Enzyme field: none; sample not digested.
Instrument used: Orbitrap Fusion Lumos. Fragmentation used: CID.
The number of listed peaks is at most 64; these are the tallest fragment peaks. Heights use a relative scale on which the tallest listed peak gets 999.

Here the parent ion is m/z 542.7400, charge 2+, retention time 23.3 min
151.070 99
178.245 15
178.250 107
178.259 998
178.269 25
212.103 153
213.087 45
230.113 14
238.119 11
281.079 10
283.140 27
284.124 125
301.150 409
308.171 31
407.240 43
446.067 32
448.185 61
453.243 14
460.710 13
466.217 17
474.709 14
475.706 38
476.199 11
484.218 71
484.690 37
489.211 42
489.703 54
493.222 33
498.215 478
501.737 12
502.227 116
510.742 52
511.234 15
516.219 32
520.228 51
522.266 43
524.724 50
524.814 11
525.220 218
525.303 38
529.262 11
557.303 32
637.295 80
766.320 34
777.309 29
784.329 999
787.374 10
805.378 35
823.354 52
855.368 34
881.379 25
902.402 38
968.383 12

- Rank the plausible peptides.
  VAHVDDM[Oxidation]PNA
P(correct): 0.99

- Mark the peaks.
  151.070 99 unassigned
178.245 15 unassigned
178.250 107 unassigned
178.259 998 unassigned
178.269 25 unassigned
212.103 153 int PN
213.087 45 unassigned
230.113 14 unassigned
238.119 11 unassigned
281.079 10 unassigned
283.140 27 y3-H2O
284.124 125 y3-NH3
301.150 409 y3
308.171 31 b3
407.240 43 b4
446.067 32 unassigned
448.185 61 y4
453.243 14 unassigned
460.710 13 unassigned
466.217 17 unassigned
474.709 14 unassigned
475.706 38 unassigned
476.199 11 unassigned
484.218 71 unassigned
484.690 37 y9-NH3++
489.211 42 b9-H2O++
489.703 54 b9-NH3++
493.222 33 unassigned
498.215 478 b9++
501.737 12 unassigned
502.227 116 unassigned
510.742 52 precursor-CH4SO++
511.234 15 unassigned
516.219 32 unassigned
520.228 51 unassigned
522.266 43 b5
524.724 50 unassigned
524.814 11 unassigned
525.220 218 unassigned
525.303 38 unassigned
529.262 11 unassigned
557.303 32 unassigned
637.295 80 b6
766.320 34 b7-H2O
777.309 29 y7
784.329 999 b7
787.374 10 unassigned
805.378 35 unassigned
823.354 52 unassigned
855.368 34 unassigned
881.379 25 b8
902.402 38 unassigned
968.383 12 y9-NH3

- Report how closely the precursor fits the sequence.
  Error -0.1 ppm vs. calculated m/z 542.7400.

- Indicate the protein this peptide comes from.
  Hemoglobin subunit alpha (HBA1, P69905), residues 71 to 80.

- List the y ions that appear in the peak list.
  y3, y4 and y7.